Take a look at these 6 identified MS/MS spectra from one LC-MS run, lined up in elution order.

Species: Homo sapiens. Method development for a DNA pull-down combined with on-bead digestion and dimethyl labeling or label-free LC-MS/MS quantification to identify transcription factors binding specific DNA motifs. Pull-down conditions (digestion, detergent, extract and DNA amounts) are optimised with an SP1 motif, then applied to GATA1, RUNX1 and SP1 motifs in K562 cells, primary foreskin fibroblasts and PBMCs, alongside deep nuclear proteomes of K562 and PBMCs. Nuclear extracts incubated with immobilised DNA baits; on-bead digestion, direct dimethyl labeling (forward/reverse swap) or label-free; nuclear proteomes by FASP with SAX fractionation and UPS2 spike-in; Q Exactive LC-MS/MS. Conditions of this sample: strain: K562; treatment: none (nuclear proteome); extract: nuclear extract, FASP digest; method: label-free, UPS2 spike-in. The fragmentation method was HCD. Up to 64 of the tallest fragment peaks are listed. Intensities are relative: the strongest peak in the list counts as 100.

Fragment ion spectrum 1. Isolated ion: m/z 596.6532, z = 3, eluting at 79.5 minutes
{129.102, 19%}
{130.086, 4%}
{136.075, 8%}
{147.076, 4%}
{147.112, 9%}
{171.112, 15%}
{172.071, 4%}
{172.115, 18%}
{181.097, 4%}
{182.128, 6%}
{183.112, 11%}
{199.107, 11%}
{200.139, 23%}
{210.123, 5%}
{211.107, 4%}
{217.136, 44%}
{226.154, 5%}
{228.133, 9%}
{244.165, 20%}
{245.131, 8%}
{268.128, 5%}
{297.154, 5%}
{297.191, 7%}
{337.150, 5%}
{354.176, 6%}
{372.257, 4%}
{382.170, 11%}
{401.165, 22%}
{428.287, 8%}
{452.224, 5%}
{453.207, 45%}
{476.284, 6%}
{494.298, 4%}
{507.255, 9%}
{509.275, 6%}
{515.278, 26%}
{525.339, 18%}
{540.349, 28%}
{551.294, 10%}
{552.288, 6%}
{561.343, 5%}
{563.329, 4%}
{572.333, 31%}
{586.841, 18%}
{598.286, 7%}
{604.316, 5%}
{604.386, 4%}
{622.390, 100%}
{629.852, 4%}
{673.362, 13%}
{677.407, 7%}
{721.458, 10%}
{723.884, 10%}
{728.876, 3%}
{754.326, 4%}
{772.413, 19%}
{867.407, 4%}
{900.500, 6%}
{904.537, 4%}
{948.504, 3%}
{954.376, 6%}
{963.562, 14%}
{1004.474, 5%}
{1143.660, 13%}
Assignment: MIPTSDPAANLHPAKPK
Estimated confidence: almost certain, 99%
Calculated monoisotopic mass: 1786.9400 Da; Precursor error: -1.2 ppm; Bond coverage: 11 of 16
Peak assignments: [(129.102, "y(1)-H2O"), (130.086, "y(1)-NH3"), (147.112, "y(1)"), (217.136, "a(2)"), (226.154, "y(2)-H2O"), (244.165, "y(2)"), (245.131, "b(2)"), (297.191, "internal PAK"), (354.176, "internal PAAN"), (372.257, "y(3)"), (401.165, "internal PTSD"), (515.278, "y(15) 3+"), (540.349, "y(5)"), (572.333, "y(11) 2+"), (604.316, "internal PAANLH"), (629.852, "y(12) 2+"), (673.362, "y(13) 2+"), (677.407, "y(6)"), (723.884, "y(14) 2+"), (772.413, "y(15) 2+"), (904.537, "y(8)"), (1143.660, "y(11)")]

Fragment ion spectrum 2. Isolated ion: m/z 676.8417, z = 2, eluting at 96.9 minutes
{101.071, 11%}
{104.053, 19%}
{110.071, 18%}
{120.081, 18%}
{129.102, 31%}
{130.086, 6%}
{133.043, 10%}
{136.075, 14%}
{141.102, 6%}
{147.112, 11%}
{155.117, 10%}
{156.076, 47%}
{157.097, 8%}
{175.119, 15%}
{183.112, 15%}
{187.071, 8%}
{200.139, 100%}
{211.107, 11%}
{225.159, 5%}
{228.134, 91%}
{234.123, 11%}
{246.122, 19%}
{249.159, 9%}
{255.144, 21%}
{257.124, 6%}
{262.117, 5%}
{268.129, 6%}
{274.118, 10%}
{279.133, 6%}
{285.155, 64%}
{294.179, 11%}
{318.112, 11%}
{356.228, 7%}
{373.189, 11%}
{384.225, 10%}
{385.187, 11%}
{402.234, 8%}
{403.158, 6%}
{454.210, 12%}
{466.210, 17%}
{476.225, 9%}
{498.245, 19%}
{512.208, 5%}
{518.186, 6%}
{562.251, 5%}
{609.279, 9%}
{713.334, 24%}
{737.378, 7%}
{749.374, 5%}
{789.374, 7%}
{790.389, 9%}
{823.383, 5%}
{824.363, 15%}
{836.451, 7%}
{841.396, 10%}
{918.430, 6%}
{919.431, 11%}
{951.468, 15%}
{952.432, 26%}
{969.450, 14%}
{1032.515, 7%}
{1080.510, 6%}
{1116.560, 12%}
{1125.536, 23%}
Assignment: NLGVQQSQGWVH
Estimated confidence: almost certain, 99%
Calculated monoisotopic mass: 1351.6633 Da; Precursor error: +4.1 ppm; Bond coverage: 8 of 11
Peak assignments: [(101.071, "immonium Q"), (110.071, "immonium H"), (129.102, "internal GV-CO"), (156.076, "y(1)"), (157.097, "internal GV"), (200.139, "a(2)"), (211.107, "b(2)-NH3"), (228.134, "b(2)"), (255.144, "y(2)"), (257.124, "internal QQ"), (268.129, "b(3)-NH3"), (285.155, "b(3)"), (356.228, "a(4)"), (384.225, "b(4)"), (476.225, "y(8)-H2O 2+"), (498.245, "y(4)"), (609.279, "y(5)-NH3"), (713.334, "y(6)"), (823.383, "y(7)-H2O"), (824.363, "y(7)-NH3"), (841.396, "y(7)"), (952.432, "y(8)-NH3"), (969.450, "y(8)"), (1080.510, "b(10)-H2O"), (1125.536, "y(10)")]

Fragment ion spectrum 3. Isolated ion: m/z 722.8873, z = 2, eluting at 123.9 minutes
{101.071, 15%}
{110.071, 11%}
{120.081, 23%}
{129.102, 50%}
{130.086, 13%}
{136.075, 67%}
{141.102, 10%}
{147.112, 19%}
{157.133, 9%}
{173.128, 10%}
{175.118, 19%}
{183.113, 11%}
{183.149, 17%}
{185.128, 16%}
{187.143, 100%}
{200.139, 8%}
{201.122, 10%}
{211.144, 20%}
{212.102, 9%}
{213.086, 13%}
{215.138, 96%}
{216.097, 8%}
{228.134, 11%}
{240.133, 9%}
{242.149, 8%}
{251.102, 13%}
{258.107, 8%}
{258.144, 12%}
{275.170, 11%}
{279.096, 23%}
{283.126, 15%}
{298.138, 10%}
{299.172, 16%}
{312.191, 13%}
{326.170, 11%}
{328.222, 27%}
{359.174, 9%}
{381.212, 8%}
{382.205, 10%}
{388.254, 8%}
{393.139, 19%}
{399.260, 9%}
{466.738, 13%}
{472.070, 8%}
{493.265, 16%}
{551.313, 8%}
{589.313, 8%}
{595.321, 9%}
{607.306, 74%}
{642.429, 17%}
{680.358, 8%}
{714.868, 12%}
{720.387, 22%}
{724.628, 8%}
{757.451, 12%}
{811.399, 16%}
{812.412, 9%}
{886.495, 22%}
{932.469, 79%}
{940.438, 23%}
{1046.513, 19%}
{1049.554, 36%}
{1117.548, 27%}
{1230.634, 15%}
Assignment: TIIANPDIPEAYK
Estimated confidence: almost certain, 99%
Calculated monoisotopic mass: 1443.7609 Da; Precursor error: -0.6 ppm; Bond coverage: 8 of 12
Peak assignments: [(129.102, "y(1)-H2O"), (130.086, "y(1)-NH3"), (136.075, "immonium Y"), (147.112, "y(1)"), (157.133, "internal IA-CO"), (183.149, "internal IP-CO"), (185.128, "internal IA"), (187.143, "a(2)"), (211.144, "internal IP"), (212.102, "internal NP"), (213.086, "internal PD"), (215.138, "b(2)"), (298.138, "internal PEA"), (299.172, "internal IAN"), (326.170, "internal PDI"), (328.222, "b(3)"), (381.212, "y(3)"), (399.260, "b(4)"), (466.738, "y(8) 2+"), (607.306, "y(5)"), (720.387, "y(6)"), (932.469, "y(8)"), (1046.513, "y(9)"), (1117.548, "y(10)"), (1230.634, "y(11)")]

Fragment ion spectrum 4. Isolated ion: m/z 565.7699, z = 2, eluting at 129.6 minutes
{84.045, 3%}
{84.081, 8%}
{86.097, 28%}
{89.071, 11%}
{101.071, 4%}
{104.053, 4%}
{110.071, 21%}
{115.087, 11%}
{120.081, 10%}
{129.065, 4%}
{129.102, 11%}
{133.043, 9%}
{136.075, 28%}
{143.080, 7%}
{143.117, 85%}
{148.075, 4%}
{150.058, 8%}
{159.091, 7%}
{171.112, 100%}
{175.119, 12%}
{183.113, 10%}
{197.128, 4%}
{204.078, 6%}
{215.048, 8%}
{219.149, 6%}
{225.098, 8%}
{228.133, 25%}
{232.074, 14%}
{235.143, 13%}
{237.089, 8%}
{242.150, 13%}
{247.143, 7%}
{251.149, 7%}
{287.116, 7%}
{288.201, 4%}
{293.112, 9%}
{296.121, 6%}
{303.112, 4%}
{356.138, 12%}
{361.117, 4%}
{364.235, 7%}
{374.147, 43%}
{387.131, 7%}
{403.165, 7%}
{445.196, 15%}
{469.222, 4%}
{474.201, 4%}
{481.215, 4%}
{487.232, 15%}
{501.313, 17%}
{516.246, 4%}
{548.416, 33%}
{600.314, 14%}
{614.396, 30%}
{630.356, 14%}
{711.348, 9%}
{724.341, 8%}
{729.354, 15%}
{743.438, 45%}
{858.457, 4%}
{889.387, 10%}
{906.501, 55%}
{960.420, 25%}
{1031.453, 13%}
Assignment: VAAC[Carbamidomethyl]ELLHSM
Estimated confidence: almost certain, 99%
Calculated monoisotopic mass: 1129.5260 Da; Precursor error: -0.7 ppm; Bond coverage: 9 of 9
Peak assignments: [(84.045, "immonium E-H2O"), (86.097, "immonium L/I"), (104.053, "immonium M"), (110.071, "immonium H"), (115.087, "internal AA-CO"), (133.043, "immonium C(cam)"), (143.080, "internal AA"), (143.117, "a(2)"), (150.058, "y(1)"), (171.112, "b(2)"), (204.078, "internal AC[Carbamidomethyl]-CO"), (225.098, "internal HS"), (232.074, "internal AC[Carbamidomethyl]"), (237.089, "y(2)"), (242.150, "b(3)"), (251.149, "internal LH"), (303.112, "internal AAC[Carbamidomethyl]"), (356.138, "y(3)-H2O"), (361.117, "internal AC[Carbamidomethyl]E"), (364.235, "internal LLH"), (374.147, "y(3)"), (403.165, "internal C[Carbamidomethyl]EL"), (445.196, "y(7) 2+"), (469.222, "y(4)-H2O"), (474.201, "internal AC[Carbamidomethyl]EL"), (487.232, "y(4)"), (516.246, "internal C[Carbamidomethyl]ELL"), (600.314, "y(5)"), (711.348, "y(6)-H2O"), (729.354, "y(6)"), (889.387, "y(7)"), (960.420, "y(8)"), (1031.453, "y(9)")]

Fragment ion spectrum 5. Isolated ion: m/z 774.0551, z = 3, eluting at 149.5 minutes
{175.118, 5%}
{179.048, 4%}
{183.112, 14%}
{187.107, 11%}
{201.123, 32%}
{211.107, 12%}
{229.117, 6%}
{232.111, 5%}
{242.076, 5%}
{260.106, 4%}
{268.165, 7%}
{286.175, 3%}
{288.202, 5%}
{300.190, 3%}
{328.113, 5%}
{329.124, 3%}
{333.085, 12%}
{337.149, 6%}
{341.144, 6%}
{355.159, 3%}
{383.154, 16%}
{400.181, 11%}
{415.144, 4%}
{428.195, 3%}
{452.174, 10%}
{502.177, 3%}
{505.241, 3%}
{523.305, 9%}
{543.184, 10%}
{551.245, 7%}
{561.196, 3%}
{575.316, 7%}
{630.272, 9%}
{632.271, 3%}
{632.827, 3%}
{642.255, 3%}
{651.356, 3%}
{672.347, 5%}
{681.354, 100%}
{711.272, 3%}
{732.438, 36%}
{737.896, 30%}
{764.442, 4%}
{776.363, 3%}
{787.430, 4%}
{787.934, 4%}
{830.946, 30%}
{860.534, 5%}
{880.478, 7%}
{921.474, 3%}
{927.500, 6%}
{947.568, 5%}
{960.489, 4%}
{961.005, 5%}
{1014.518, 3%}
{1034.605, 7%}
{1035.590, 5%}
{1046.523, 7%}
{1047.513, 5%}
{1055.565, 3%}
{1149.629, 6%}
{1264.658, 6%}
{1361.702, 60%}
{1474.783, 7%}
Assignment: EVGDC[Carbamidomethyl]VSVIPDDSSKPLYLAR
Estimated confidence: almost certain, 99%
Calculated monoisotopic mass: 2319.1417 Da; Precursor error: +0.8 ppm; Bond coverage: 14 of 20
Peak assignments: [(175.118, "y(1)"), (187.107, "internal VS"), (201.123, "a(2)"), (211.107, "b(2)-H2O"), (229.117, "b(2)"), (232.111, "internal C[Carbamidomethyl]V-CO"), (260.106, "internal C[Carbamidomethyl]V"), (268.165, "internal VSV-H2O"), (286.175, "internal VSV"), (300.190, "internal SVI"), (328.113, "internal PDD"), (333.085, "internal GDC[Carbamidomethyl]"), (383.154, "b(4)-H2O"), (415.144, "internal PDDS"), (502.177, "internal PDDSS"), (543.184, "b(5)-H2O"), (561.196, "b(5)"), (575.316, "y(10) 2+"), (630.272, "internal PDDSSK"), (632.827, "y(11) 2+"), (642.255, "b(6)-H2O"), (672.347, "y(12)-H2O 2+"), (681.354, "y(12) 2+"), (732.438, "y(6)"), (737.896, "y(13) 2+"), (787.430, "y(14) 2+"), (787.934, "y(14) 2+ iso1"), (830.946, "y(15) 2+"), (860.534, "y(7)"), (880.478, "y(16) 2+"), (947.568, "y(8)"), (960.489, "y(17) 2+"), (1034.605, "y(9)"), (1046.523, "y(19) 2+"), (1149.629, "y(10)"), (1264.658, "y(11)"), (1361.702, "y(12)"), (1474.783, "y(13)")]

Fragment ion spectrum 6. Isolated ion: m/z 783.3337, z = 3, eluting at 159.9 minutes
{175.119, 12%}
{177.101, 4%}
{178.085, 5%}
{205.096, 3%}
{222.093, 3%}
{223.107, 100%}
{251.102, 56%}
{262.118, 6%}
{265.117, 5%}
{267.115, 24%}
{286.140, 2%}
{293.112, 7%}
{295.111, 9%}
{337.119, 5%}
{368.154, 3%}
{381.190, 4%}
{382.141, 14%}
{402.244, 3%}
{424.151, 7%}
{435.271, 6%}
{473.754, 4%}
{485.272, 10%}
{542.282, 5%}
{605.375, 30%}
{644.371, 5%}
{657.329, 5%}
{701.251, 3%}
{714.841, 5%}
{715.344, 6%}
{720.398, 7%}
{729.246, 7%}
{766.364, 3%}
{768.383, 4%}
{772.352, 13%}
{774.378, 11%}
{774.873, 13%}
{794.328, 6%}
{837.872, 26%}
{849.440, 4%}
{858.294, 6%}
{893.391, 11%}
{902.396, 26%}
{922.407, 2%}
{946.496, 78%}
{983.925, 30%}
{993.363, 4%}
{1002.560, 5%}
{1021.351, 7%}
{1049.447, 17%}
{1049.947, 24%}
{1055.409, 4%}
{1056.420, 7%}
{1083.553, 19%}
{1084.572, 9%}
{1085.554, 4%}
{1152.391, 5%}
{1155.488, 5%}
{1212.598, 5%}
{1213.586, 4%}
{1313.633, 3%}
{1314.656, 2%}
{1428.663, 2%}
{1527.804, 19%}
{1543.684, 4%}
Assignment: SYMYEMDDTEHPEDGIFIR
Estimated confidence: almost certain, 99%
Calculated monoisotopic mass: 2346.9773 Da; Precursor error: +0.8 ppm; Bond coverage: 15 of 18
Peak assignments: [(175.119, "y(1)"), (223.107, "a(2)"), (251.102, "b(2)"), (265.117, "internal YE-CO"), (267.115, "internal YM-CO"), (286.140, "internal DGI"), (293.112, "internal YE"), (295.111, "internal YM"), (368.154, "internal TEH"), (382.141, "b(3)"), (424.151, "internal MYE"), (435.271, "y(3)"), (473.754, "y(8) 2+"), (542.282, "y(9) 2+"), (605.375, "y(5)"), (657.329, "y(11) 2+"), (714.841, "y(12) 2+"), (715.344, "y(12) 2+ iso1"), (720.398, "y(6)"), (772.352, "y(13) 2+"), (837.872, "y(14) 2+"), (849.440, "y(7)"), (893.391, "y(15)-H2O 2+"), (902.396, "y(15) 2+"), (946.496, "y(8)"), (983.925, "y(16) 2+"), (1049.447, "y(17) 2+"), (1049.947, "y(17) 2+ iso1"), (1083.553, "y(9)"), (1212.598, "y(10)"), (1313.633, "y(11)"), (1428.663, "y(12)"), (1543.684, "y(13)")]